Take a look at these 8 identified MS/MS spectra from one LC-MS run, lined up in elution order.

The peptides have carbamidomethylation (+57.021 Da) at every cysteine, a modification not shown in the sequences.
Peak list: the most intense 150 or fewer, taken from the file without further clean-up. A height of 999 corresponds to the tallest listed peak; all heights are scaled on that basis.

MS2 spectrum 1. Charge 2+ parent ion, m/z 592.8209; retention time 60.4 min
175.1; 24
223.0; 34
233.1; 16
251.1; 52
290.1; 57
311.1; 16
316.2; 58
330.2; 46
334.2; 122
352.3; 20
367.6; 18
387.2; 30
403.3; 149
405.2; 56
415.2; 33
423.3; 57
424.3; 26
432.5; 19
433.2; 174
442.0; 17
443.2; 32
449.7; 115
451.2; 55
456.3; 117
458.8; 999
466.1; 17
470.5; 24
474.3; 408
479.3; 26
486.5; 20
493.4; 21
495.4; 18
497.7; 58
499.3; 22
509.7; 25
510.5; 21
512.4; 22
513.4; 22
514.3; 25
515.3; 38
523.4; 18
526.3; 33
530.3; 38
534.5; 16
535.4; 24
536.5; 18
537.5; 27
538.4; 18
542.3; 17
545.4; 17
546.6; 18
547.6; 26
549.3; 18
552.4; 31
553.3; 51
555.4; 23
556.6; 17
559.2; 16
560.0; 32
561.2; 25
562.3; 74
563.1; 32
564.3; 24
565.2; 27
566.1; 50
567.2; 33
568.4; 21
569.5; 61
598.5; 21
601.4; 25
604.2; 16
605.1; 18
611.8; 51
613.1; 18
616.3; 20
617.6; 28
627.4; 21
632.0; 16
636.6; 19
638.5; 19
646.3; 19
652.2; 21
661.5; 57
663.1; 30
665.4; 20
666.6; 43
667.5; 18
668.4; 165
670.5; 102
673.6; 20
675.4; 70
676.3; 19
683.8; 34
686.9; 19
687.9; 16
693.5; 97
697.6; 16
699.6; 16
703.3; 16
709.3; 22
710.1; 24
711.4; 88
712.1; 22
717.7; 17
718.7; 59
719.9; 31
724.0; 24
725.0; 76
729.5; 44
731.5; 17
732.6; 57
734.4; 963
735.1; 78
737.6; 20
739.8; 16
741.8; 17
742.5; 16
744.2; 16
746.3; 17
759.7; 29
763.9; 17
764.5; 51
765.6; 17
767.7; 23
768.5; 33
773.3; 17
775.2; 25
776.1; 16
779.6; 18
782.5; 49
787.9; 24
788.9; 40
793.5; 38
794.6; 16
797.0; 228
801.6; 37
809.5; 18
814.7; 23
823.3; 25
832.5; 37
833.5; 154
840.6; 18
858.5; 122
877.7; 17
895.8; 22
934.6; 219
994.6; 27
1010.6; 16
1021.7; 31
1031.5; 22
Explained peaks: y8-H2O 2+ (458.8) | y6 (734.4) | y4 (474.3) | y8 (934.6) | b4-H2O (433.2) | y7 (833.5) | y3 (403.3) | b3-H2O (334.2) | y4-H2O (456.3) | b6-H2O (693.5) | b6 (711.4) | a4 (423.3) | y2 (290.1) | b4 (451.2) | b2 (251.1) | b7 (782.5) | y9 (1021.7) | y1 (175.1) | b3 (352.3)
Candidate peptides:
1. YSTVFLALDR | 99%
Matched intensity: 48%

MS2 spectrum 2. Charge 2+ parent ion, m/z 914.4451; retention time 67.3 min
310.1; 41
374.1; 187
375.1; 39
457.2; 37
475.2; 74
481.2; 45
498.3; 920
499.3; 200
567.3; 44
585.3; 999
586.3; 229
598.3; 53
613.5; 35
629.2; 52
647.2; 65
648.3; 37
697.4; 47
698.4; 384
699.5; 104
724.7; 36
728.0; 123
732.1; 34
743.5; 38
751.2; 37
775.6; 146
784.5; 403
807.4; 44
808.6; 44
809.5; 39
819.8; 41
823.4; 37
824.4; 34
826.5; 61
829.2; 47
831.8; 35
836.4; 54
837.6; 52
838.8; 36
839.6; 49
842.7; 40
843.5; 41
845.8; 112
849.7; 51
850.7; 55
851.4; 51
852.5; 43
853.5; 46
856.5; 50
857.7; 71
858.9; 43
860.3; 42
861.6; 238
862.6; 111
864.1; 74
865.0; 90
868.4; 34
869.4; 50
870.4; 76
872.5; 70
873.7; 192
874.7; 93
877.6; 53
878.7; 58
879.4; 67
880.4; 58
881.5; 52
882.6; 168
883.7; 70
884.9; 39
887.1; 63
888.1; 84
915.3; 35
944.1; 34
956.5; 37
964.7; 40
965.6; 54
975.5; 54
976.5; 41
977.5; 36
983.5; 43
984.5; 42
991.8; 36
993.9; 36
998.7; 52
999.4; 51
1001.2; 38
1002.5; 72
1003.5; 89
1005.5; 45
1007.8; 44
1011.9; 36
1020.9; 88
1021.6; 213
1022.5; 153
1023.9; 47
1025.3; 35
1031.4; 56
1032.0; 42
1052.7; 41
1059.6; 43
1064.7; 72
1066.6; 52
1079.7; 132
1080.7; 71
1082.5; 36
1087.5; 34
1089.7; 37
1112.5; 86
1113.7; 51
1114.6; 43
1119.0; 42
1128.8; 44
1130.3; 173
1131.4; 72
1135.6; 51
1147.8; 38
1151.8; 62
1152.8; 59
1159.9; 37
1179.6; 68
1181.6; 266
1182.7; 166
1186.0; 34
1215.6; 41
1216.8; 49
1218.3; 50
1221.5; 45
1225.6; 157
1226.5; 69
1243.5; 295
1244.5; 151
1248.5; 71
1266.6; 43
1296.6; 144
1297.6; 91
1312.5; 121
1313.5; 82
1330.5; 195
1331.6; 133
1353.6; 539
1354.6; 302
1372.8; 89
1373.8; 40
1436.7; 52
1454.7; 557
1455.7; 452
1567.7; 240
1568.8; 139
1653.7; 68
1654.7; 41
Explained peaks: y5 (585.3) | y4 (498.3) | y12 (1454.7) | y11 (1353.6) | y12 iso1 (1455.7) | y13 2+ (784.5) | y6 (698.4) | y11 iso1 (1354.6) | b10 (1243.5) | y9 (1181.6) | y13 (1567.7) | y7 (861.6) | y5 iso1 (586.3) | y8 (1021.6) | y4 iso1 (499.3) | b11 (1330.5) | b3 (374.1) | b9 (1130.3) | y9 iso1 (1182.7) | b10-H2O (1225.6) | y8 iso1 (1022.5) | b10 iso1 (1244.5) | y13-H2O 2+ (775.6) | y10 (1296.6) | y13 iso1 (1568.8) | b11 iso1 (1331.6) | y12 2+ (728.0) | b11-H2O (1312.5) | y7 iso1 (862.6) | y6 iso1 (699.5) | y10 iso1 (1297.6) | y8-H2O (1003.5) | b9-H2O (1112.5) | b11-H2O iso1 (1313.5) | b4 (475.2) | b9 iso1 (1131.4) | b10-H2O iso1 (1226.5) | b14 (1653.7) | b6 (647.2) | b6-H2O (629.2) | y12-H2O (1436.7) | y5-H2O (567.3) | b7 (807.4) | b14 iso1 (1654.7) | y7-H2O (843.5) | b3 iso1 (375.1) | b4-H2O (457.2)
Candidate peptides:
1. M[Oxidation]ILTGDCCYLSPLLR | 99%
Matched intensity: 63%

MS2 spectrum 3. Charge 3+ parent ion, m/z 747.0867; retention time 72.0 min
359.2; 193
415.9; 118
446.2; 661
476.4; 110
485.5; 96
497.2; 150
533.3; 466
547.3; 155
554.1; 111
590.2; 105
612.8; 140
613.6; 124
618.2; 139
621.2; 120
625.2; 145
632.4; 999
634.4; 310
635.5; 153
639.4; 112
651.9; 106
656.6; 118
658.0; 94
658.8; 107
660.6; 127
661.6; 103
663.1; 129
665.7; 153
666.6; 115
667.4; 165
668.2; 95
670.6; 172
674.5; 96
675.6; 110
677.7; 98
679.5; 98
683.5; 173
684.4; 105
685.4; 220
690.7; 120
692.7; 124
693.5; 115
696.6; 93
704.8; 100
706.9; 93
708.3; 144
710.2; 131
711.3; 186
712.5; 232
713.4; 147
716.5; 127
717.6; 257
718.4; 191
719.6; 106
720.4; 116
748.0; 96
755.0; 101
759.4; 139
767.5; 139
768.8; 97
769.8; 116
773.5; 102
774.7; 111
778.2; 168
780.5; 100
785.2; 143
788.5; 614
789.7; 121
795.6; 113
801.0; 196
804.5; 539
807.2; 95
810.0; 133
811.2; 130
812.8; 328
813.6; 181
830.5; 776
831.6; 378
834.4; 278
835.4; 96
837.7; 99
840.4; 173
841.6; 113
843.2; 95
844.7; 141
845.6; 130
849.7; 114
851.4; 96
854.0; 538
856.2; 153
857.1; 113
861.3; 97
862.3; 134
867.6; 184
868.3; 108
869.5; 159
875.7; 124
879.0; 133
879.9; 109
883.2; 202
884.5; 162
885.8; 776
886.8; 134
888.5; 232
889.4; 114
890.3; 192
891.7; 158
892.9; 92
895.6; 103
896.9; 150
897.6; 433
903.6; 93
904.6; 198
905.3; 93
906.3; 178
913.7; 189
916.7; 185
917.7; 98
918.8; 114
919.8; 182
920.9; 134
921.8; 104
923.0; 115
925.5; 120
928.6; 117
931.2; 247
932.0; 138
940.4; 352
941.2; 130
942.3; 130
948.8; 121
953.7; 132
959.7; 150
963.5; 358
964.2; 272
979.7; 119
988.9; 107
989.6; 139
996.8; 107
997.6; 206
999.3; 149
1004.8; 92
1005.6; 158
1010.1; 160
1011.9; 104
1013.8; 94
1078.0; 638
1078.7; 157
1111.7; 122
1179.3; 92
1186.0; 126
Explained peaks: y6 (632.4) | y4 (446.2) | y8 (788.5) | b17 2+ (804.5) | b18 2+ (854.0) | y5 (533.3) | b19 2+ (897.6) | b8 (685.4) | b11 or y10-H2O (997.6) | y3 (359.2) | b8-H2O (667.4) | b10 (884.5) | b21 2+ (989.6) | y8 iso1 (789.7) | y18 2+ (928.6) | b16 2+ (755.0)
Candidate peptides:
1. ALAGATSLAQLNLNLGVVSSPSR | 99%
Matched intensity: 21%

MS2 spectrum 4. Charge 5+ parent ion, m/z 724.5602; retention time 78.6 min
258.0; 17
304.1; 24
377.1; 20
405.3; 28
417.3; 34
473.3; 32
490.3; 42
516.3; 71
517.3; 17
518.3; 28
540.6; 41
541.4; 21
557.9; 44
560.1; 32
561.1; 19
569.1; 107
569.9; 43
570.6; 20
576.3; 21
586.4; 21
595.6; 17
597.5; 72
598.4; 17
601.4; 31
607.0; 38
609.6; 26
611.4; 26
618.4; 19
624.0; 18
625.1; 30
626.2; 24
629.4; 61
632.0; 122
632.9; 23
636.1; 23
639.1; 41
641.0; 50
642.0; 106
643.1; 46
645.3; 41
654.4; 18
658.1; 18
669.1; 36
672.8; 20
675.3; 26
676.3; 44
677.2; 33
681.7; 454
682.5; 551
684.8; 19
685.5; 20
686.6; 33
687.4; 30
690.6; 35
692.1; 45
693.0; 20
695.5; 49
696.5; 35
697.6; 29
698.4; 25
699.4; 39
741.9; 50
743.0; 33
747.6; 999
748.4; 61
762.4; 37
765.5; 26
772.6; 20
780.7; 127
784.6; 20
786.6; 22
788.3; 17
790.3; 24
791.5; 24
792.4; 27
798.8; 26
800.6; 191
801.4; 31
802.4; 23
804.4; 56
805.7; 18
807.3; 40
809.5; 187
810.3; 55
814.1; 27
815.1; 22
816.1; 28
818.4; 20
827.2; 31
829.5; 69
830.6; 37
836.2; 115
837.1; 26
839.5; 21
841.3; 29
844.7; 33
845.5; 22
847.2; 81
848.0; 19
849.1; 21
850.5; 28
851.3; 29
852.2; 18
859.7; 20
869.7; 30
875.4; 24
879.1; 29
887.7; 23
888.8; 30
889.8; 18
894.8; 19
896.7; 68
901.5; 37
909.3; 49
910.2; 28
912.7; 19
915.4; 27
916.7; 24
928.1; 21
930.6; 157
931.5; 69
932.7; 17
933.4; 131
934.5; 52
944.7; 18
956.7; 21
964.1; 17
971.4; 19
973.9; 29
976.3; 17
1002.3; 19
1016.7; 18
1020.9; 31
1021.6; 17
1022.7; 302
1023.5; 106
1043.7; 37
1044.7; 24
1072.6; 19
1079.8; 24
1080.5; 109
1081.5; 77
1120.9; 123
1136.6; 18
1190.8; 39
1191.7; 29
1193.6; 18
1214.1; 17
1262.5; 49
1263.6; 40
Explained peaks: y20 3+ (747.6) | y18 3+ (682.5) | y18 2+ (1022.7) | y14 2+ (800.6) | y22 3+ (809.5) | b8 (933.4) | y21 3+ (780.7) | y20 2+ (1120.9) | y15 2+ (836.2) | b9 (1080.5) | y11 2+ (642.0) | y23 3+ (847.2) | b9 iso1 (1081.5) | b7 (804.4) | b8 iso1 (934.5)
Candidate peptides:
1. IFEEDAVEFISVPVPEFADSDPANIVHDFNKK | 90%
Matched intensity: 40%

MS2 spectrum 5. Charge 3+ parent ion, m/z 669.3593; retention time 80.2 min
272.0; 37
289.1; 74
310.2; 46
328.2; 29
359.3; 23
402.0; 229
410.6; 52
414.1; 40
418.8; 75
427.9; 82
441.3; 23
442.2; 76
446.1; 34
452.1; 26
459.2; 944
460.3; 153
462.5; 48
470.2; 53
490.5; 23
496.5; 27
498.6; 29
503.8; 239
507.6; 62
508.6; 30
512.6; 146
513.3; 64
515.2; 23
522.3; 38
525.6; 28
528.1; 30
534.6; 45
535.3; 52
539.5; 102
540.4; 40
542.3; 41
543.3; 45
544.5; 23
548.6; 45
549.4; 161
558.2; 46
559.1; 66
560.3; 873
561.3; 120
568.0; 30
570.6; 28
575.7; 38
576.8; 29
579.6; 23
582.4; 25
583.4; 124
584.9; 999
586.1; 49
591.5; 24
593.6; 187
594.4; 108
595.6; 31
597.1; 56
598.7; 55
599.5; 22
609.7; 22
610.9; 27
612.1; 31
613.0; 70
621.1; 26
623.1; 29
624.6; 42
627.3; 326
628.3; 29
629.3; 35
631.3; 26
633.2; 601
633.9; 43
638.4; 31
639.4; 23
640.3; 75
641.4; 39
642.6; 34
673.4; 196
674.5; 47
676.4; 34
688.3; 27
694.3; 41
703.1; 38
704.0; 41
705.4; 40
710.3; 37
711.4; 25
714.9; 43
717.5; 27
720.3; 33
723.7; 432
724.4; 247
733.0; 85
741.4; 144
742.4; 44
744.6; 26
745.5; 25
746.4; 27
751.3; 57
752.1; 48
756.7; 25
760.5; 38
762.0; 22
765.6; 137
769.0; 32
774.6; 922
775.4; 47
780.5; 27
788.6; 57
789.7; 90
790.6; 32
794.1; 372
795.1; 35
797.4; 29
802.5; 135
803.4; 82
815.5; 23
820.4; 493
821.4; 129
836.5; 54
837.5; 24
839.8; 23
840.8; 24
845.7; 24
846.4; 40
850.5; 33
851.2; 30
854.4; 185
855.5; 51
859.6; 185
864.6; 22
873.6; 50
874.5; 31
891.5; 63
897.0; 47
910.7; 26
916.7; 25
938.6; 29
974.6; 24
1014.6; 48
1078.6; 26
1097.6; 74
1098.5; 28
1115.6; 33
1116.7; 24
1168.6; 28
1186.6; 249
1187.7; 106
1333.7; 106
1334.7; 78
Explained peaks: b11-H2O 2+ (584.9) | y4 (459.2) | b14 2+ (774.6) | y5 (560.3) | y11 2+ (633.2) | y7 (820.4) | b13 2+ (723.7) | b15-H2O 2+ (794.1) | b11 (1186.6) | y6 (673.4) | b11 2+ (593.6) | b8 (854.4) | b16 2+ (859.6) | b10-H2O 2+ (549.4) | y4 iso1 (460.3) | b7 (741.4) | b14-H2O 2+ (765.6) | y7-H2O (802.5) | y7 iso1 (821.4) | b5 (583.4) | y5 iso1 (561.3) | b11 iso1 (1187.7) | b12 (1333.7) | b8 2+ (427.9) | b12 iso1 (1334.7) | b6 (640.3) | y2 (289.1) | y8 (891.5) | b8-H2O (836.5) | b4 (470.2) | b8 iso1 (855.5) | b9 (1014.6) | y6 iso1 (674.5) | b3 (310.2) | b7 iso1 (742.4) | b6 iso1 (641.4) | b10 (1115.6) | b10 iso1 (1116.7) | b8-H2O iso1 (837.5)
Candidate peptides:
1. PVLCLGTLCTAFLTGLNR | 90%
2. CKITEVKGSIAEEVSSIR | 5%
The evidence is split between these peptides.
Matched intensity: 63%

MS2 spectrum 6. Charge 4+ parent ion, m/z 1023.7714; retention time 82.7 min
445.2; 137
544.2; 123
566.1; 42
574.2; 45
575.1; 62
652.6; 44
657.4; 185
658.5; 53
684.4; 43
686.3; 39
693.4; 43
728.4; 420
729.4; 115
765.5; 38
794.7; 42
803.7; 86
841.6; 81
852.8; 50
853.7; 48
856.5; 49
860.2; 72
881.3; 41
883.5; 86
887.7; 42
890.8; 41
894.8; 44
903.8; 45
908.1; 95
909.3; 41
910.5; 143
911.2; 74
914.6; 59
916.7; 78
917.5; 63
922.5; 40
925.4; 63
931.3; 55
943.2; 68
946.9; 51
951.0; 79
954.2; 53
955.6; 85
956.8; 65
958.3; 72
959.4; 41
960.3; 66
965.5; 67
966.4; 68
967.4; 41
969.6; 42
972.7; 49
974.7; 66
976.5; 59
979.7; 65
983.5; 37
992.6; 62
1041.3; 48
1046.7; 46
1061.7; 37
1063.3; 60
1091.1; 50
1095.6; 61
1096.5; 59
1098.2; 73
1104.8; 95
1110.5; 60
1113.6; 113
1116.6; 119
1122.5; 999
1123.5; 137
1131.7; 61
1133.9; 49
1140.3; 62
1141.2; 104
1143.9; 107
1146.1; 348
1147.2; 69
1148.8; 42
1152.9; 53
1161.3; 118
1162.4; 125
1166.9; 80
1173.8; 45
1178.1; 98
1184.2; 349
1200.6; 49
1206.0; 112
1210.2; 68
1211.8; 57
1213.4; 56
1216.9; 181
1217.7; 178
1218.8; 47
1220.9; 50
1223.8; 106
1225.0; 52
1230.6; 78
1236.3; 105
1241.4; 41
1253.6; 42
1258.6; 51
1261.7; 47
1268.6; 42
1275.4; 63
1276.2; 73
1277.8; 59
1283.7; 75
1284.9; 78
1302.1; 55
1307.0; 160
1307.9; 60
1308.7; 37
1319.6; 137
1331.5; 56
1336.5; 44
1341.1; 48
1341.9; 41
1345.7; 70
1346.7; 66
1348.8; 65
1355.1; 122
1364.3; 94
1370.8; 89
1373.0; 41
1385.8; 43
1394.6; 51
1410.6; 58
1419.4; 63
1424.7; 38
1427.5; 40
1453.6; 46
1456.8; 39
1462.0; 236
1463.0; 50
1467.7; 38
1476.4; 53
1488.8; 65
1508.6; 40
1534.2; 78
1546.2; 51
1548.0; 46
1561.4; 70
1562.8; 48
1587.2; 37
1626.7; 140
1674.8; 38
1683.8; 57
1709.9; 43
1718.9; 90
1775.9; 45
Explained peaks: y7 (728.4) | y6 (657.4) | b30 2+ (1626.7) | b24 2+ (1319.6) | y4 (445.2) | y5 (544.2) | b25 2+ (1355.1) | b21 2+ (1161.3) | y7 iso1 (729.4) | y25 3+ (908.1) | b13 (1370.8) | y9 (955.6) | y8 (841.6) | y9 iso1 (956.8) | y6 iso1 (658.5) | b11 (1200.6)
Candidate peptides:
1. EQGQPFQGQLSGLYYNGLKVLNMAAENDANIAIVGNVR | 99%
Matched intensity: 17%

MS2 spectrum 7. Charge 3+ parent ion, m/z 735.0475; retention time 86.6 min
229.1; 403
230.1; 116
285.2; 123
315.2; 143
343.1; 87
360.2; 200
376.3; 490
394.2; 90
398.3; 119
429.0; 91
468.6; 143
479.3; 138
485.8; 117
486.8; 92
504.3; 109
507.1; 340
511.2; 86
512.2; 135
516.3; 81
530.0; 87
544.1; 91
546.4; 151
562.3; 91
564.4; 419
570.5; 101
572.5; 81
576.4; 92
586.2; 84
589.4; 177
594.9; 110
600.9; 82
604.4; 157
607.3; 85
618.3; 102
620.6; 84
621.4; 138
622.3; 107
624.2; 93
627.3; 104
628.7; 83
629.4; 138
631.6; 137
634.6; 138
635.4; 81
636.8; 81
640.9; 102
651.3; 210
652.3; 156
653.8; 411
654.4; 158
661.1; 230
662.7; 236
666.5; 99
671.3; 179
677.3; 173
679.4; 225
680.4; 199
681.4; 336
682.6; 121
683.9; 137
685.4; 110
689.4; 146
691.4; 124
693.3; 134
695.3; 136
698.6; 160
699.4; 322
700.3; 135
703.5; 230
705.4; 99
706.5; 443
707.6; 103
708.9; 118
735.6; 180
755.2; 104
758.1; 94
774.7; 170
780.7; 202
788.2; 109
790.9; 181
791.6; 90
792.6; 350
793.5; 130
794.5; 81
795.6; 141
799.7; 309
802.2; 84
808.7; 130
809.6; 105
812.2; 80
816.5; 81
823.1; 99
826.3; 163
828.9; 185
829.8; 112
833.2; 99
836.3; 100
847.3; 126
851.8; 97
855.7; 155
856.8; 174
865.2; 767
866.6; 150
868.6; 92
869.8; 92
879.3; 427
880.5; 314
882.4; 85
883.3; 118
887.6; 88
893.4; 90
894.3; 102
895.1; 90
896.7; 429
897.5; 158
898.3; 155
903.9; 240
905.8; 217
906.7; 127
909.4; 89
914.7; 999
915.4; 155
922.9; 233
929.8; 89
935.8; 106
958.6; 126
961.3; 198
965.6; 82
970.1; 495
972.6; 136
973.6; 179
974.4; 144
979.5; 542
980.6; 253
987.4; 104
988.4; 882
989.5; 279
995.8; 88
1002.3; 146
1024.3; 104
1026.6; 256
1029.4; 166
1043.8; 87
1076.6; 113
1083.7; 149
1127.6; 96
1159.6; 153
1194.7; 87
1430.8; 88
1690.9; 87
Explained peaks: b17 2+ (914.7) | b18 2+ (988.4) | b16 2+ (865.2) | y3 (376.3) | b13 2+ (706.5) | b12-H2O 2+ (653.8) | y2 (229.1) | y7 (792.6) | b7-NH3 (681.4) | b15-H2O 2+ (799.7) | y9 (1026.6) | b11 2+ (589.4) | b11-H2O (1159.6) | y7 iso1 (793.5) | b15 2+ (808.7) | b3 (285.2) | b7-NH3 iso1 (682.6) | b4 (398.3) | b10 (1076.6) | y10 (1127.6)
Candidate peptides:
1. GNLLGGWQYSTFSGFLVFPL | 90%
Matched intensity: 26%

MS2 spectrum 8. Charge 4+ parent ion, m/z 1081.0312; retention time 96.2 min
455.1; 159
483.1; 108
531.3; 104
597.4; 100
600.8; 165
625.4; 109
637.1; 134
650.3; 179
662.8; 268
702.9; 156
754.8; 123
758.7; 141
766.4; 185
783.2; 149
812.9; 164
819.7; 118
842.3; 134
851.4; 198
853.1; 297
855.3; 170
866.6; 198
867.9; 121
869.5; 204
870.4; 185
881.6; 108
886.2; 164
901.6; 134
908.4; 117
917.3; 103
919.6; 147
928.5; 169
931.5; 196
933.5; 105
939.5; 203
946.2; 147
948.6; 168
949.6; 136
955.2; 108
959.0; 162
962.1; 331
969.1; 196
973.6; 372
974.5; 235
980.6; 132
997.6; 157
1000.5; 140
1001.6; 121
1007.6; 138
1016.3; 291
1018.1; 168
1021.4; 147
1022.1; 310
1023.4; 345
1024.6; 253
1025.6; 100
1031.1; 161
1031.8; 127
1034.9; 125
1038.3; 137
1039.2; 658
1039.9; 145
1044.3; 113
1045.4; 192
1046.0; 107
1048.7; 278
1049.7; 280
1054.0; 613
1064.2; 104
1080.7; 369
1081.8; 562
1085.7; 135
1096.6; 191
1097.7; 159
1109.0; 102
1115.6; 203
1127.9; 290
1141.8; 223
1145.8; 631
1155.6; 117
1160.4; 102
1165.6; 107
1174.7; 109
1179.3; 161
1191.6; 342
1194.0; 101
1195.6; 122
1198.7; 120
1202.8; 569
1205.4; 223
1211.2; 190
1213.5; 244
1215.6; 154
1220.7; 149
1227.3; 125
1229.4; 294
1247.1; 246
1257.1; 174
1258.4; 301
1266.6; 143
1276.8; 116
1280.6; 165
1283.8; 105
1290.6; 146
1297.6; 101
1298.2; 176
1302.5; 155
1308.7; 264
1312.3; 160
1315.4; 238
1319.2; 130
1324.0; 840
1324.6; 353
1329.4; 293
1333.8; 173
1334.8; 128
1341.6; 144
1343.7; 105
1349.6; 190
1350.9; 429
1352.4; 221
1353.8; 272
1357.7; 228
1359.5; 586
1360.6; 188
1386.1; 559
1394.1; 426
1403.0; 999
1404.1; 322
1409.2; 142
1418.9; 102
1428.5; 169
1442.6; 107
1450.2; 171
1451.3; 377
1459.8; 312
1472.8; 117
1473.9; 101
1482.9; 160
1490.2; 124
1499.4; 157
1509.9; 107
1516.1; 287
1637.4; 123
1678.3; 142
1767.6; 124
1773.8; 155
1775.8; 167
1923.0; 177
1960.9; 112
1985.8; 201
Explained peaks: y20 2+ (1145.8) | y21 2+ (1202.8) | y23 2+ (1324.6) | b10 (1191.6) | b26 2+ or y26 2+ (1459.8) | y7 (758.7) | y9 or b9 (1031.8)
Candidate peptides:
1. AVNINLCDMCVILSADQNNIDDTSLQDKECILASLNIK | 90%
Matched intensity: 8%

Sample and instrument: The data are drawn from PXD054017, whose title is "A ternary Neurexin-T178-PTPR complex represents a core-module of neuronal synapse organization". Species listed for the study: Mus musculus and Rattus norvegicus. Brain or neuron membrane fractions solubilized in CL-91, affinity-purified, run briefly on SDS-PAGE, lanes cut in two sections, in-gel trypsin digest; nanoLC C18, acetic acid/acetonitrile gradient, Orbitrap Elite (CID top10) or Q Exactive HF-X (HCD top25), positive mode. Sample conditions: material: brain membrane fraction; treatment: affinity purification with anti-NRX1-3; method: Orbitrap Elite, CID top10. Cleavage enzyme: trypsin. The fragments were produced by CID. Fragment tolerance: 0.5 m/z.